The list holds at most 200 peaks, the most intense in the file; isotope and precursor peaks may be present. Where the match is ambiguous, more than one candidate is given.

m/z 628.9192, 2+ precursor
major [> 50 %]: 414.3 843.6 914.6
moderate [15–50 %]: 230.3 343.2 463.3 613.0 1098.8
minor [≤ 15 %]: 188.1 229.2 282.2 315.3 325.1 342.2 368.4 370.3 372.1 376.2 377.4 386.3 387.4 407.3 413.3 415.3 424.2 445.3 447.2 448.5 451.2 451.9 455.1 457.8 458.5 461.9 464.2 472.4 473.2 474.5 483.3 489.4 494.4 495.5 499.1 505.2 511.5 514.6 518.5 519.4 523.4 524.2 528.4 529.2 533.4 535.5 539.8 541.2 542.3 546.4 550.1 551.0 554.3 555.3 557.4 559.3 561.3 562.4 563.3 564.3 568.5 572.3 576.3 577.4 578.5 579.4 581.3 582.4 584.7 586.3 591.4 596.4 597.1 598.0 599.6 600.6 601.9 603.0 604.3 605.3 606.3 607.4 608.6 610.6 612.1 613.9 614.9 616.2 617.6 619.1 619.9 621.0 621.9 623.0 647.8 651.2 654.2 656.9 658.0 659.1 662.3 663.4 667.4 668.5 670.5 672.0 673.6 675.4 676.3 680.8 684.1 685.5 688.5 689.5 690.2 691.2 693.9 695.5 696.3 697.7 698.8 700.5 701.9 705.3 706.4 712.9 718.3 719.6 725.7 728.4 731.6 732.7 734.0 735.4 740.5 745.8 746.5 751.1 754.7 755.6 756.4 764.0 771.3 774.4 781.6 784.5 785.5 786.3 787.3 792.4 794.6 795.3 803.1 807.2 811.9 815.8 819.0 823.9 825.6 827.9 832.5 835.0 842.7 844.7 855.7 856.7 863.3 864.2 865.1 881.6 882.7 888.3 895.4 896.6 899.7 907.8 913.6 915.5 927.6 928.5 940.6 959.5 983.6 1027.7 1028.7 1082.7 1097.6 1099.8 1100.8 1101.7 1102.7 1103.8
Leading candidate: [TMT6plex]-IAPALVSK[TMT6plex] (confidence 99%)
Mods: a TMT 6/10/11-plex tag on the N-terminus and a TMT 6/10/11-plex tag on K8
Molecular formula: C53[13C]8H107N11[15N]2O14
Share of listed intensity explained: 56%
Backbone bonds with an ion: 7 of 7
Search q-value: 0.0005
Precursor neutral mass: 1255.824 Da
Cleavage: one end was not made by the enzyme
What each peak is: 843.6 y6, 414.3 b2, 914.6 y7, 343.2 b1, 463.3 y2, 315.3 a1, 562.4 y3, 794.6 b6, 376.2 y1, 695.5 b5, 619.9 prec-H2O++, 675.4 y4, 582.4 b4, 746.5 y5, 386.3 a2, 881.6 b7, 915.5 y7 isotope, 844.7 y6 isotope, 415.3 b2 isotope, 563.3 y3 isotope, 882.7 b7 isotope, 464.2 y2 isotope, 377.4 y1 isotope, 676.3 y4 isotope

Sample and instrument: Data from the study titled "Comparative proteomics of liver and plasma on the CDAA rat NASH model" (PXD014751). Species: Rattus norvegicus. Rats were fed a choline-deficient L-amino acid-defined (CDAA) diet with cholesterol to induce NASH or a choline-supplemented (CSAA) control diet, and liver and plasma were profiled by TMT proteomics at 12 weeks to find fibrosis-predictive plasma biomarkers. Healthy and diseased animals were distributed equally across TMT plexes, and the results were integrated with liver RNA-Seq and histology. Experimental condition: strain: Han Wistar (RjHan:WI); time: 12 weeks on diet; diet: CDAA and CSAA animals mixed in one TMT plex. For digestion, trypsin was used. The instrument was Orbitrap Fusion Lumos, and the fragmentation method was CID. Expect fragment mass errors of up to 0.5 m/z.